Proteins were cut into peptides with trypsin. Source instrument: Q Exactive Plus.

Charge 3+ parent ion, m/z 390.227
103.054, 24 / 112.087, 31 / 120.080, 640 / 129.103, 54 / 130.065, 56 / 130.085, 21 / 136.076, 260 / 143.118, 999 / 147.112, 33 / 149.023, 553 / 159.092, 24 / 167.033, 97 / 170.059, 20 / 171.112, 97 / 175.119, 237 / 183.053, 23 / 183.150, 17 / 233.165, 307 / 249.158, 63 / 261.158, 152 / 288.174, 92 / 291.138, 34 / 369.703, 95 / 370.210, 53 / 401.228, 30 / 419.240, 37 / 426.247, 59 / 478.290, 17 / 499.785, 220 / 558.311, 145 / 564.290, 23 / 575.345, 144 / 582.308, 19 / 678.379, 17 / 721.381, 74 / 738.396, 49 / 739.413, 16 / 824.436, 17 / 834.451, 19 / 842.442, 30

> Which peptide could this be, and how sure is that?
- GIFLYPFRR, confident

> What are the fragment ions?
a2 = 143.118, imm(F) = 120.080, internal IF-CO = 233.165, imm(Y) = 136.076, y1 = 175.119, y7 2+ = 499.785, internal IF = 261.158, y4-NH3 = 558.311, y4 = 575.345, b2 = 171.112, y5 2+ = 369.703, y4 2+ = 288.174, y5-NH3 = 721.381, y6 2+ = 426.247, y5 = 738.396, imm(R-NH3) = 112.087, internal PFR = 401.228, internal YPFR = 564.290, y6-NH3 = 834.451, y3 = 478.290

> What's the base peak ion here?
You are looking at a2 at m/z 143.118, which corresponds to the first 2 residues (GI), charge 1+, minus CO.

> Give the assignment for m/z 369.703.
Peak m/z 369.703 -> y5 2+: the last 5 residues (YPFRR), charge 2+.

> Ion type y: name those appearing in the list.
y1, y3, y4, y5, y6 and y7.

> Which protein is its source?
15.7 kDa heat shock protein, peroxisomal (HSP15.7, Q9FHQ3), residues 5 to 13.